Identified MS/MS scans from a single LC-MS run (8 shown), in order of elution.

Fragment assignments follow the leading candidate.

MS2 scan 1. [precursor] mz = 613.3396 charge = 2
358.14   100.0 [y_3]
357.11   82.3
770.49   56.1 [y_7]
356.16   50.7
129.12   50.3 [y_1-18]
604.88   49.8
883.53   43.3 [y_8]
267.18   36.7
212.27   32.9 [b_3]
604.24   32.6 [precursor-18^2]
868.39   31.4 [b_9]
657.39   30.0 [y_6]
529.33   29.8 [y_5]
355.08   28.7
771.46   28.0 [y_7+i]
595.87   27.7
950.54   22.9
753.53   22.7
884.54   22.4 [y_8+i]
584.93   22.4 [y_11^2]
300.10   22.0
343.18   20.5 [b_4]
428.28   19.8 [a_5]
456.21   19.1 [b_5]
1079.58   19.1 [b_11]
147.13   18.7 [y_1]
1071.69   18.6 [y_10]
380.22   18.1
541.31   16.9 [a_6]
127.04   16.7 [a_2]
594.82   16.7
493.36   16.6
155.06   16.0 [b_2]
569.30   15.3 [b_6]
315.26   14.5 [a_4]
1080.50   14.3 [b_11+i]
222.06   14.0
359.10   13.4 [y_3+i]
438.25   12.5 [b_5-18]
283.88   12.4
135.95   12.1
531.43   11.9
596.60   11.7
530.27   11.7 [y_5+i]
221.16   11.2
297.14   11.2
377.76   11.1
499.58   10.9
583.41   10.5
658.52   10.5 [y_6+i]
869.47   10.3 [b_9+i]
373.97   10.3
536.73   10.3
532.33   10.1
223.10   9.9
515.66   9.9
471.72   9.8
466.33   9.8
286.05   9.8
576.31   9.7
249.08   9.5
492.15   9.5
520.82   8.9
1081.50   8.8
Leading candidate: GPGMILKGNPNK (confidence 99%)
Share of listed intensity explained: 54%
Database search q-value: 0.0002

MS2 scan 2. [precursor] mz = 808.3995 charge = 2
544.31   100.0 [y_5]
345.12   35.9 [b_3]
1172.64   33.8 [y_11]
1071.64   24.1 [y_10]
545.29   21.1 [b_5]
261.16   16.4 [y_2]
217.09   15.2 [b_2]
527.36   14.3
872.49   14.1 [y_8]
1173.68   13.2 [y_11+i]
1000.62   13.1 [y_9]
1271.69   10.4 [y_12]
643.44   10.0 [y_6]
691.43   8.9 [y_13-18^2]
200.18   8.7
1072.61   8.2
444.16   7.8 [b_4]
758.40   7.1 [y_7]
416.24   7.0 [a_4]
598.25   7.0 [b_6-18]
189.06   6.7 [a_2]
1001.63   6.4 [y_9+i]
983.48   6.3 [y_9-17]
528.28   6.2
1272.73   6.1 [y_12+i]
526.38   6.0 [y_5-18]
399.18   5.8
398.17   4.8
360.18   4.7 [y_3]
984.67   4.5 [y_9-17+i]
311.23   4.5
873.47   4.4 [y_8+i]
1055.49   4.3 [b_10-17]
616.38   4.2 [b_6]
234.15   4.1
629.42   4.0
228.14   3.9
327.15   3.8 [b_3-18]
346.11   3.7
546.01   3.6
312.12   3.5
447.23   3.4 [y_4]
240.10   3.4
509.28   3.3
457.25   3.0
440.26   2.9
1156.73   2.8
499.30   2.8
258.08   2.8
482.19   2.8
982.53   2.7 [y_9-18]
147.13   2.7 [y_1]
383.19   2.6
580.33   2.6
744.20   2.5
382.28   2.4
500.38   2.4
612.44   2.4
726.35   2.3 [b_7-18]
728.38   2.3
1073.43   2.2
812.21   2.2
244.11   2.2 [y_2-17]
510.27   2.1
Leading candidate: SEQVTAQNDVPSVNK (confidence 99%)
Share of listed intensity explained: 77%
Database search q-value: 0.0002

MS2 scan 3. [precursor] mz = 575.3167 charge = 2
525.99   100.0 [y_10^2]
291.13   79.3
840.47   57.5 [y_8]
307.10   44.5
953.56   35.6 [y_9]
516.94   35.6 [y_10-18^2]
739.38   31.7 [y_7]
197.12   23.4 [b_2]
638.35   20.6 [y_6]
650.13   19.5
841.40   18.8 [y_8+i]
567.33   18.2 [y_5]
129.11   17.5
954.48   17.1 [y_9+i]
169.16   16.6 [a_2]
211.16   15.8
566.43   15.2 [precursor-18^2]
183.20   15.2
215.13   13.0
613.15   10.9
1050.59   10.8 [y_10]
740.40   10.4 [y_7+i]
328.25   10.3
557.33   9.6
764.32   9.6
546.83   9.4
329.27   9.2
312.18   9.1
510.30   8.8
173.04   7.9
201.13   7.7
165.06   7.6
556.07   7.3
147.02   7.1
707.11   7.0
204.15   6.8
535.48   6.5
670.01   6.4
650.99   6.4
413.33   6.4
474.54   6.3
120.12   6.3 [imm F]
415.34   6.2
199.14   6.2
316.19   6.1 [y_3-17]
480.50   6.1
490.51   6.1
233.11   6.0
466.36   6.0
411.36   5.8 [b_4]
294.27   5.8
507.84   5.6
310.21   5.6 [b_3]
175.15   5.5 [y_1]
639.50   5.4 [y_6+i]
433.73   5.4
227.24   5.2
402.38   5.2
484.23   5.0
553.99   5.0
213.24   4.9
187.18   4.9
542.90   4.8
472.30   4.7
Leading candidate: VPLTTASFGTR (confidence 99%)
Share of listed intensity explained: 49%
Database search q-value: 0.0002

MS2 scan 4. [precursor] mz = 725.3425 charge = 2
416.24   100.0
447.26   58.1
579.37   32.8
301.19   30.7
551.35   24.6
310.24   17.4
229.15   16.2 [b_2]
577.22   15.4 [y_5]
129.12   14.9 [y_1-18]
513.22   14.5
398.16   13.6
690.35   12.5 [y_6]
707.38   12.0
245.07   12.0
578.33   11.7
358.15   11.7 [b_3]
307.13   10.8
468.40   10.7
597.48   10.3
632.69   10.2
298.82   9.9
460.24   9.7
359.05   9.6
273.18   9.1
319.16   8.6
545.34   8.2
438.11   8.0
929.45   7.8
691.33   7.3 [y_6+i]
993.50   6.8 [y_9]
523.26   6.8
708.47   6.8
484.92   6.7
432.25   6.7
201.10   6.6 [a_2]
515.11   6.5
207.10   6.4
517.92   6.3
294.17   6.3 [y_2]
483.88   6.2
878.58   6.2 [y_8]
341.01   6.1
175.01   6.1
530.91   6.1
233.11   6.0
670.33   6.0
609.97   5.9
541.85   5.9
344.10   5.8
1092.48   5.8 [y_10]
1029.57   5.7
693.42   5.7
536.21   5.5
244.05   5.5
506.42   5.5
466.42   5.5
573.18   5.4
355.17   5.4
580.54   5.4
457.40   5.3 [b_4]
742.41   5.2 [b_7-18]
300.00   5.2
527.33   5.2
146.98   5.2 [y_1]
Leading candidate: LDEVDTSLGPEM[Oxidation]K (confidence 90%)
Share of listed intensity explained: 17%
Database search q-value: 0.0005

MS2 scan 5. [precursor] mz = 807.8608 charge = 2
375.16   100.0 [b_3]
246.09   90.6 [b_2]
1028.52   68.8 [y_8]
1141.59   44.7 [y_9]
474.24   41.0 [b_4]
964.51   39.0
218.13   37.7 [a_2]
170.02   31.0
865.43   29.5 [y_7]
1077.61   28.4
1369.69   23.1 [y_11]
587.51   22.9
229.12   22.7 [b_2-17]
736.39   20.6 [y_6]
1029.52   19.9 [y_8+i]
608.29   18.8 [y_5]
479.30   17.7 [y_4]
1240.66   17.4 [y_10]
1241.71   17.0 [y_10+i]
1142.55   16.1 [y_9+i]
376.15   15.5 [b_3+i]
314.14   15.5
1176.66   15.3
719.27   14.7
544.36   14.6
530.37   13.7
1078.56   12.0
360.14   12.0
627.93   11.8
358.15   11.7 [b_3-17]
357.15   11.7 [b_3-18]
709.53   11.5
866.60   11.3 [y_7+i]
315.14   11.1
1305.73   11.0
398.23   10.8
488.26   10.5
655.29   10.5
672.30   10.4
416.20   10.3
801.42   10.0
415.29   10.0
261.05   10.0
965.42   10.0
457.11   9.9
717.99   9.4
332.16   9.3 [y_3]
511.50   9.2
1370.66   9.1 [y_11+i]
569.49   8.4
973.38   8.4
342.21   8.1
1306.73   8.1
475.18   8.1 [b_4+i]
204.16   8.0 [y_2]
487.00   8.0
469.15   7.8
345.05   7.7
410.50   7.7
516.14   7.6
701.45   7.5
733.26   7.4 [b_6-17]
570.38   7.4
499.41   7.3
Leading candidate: NMEVLYEQEM[Oxidation]QGK (confidence 99%)
Share of listed intensity explained: 59%
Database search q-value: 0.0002

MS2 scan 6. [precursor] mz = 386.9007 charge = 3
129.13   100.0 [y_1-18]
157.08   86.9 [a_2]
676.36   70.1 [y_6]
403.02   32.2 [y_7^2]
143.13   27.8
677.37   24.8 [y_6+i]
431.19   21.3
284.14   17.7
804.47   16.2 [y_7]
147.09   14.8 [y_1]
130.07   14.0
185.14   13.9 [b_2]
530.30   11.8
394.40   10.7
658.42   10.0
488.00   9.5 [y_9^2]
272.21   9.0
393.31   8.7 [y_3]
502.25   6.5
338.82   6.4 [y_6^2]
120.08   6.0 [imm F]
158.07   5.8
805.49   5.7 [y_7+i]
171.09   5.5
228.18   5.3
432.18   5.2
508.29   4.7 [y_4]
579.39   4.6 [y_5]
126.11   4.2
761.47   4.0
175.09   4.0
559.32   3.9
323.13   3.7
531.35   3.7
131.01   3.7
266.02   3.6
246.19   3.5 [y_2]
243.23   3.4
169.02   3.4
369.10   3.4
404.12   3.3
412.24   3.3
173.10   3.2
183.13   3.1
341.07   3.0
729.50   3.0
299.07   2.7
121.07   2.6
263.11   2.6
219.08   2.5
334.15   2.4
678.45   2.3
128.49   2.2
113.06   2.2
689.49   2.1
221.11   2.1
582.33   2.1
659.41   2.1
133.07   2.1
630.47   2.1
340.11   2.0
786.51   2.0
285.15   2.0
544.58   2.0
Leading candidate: AIAVKPADFVK (confidence 99%)
Share of listed intensity explained: 62%
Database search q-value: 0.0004

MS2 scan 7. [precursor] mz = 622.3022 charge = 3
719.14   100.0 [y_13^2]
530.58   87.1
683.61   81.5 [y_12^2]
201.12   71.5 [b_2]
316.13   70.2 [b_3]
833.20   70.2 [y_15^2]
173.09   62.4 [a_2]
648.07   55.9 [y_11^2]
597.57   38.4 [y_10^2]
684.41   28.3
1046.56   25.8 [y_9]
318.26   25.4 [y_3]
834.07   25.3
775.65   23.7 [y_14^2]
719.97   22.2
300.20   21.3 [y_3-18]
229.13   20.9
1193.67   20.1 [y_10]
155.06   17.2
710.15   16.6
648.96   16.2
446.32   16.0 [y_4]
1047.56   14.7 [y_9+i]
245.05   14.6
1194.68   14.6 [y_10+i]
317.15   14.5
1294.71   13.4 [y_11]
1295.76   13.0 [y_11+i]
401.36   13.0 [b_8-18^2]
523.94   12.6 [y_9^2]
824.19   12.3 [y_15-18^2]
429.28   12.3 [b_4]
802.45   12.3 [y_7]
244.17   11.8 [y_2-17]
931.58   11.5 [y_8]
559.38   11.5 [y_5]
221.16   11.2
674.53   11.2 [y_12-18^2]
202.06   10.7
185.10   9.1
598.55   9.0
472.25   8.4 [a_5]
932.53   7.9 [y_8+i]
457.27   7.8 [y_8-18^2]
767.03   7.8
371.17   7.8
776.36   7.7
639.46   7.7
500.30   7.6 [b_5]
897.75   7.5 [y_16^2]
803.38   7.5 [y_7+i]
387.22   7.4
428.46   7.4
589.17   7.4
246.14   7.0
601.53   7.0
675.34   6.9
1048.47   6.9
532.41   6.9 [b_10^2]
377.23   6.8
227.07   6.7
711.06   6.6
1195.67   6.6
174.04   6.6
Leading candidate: AEDLAATFDENEIKGNK (confidence 99%)
Share of listed intensity explained: 68%
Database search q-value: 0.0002

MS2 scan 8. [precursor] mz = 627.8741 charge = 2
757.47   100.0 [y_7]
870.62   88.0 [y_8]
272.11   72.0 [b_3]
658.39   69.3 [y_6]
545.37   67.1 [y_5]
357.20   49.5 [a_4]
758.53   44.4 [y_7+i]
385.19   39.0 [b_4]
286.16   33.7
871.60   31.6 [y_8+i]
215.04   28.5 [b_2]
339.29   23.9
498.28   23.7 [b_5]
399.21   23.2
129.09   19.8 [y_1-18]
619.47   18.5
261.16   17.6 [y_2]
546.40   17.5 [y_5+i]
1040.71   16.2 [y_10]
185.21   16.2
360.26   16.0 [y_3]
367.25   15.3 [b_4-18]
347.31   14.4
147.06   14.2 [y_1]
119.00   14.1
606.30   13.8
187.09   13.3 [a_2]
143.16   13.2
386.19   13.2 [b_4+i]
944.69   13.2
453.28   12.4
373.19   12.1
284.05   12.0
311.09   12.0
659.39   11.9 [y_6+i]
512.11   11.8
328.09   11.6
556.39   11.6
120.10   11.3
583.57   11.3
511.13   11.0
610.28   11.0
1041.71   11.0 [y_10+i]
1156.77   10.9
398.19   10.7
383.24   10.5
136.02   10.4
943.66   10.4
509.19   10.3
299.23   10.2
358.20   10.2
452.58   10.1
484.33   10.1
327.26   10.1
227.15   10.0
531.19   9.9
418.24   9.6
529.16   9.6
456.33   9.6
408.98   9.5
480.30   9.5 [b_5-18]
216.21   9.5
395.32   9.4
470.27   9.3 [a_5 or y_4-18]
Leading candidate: VDGLIVLGQVNK (confidence 99%)
Share of listed intensity explained: 61%
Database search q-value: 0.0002

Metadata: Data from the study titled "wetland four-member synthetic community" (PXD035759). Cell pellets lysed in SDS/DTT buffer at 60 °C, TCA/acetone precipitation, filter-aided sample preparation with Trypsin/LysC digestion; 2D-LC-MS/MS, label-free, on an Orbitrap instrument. Proteins were subjected to digestion with trypsin. Acquisition: HCD on LTQ Orbitrap Elite. MS2 resolution: low (0.5 m/z tolerance).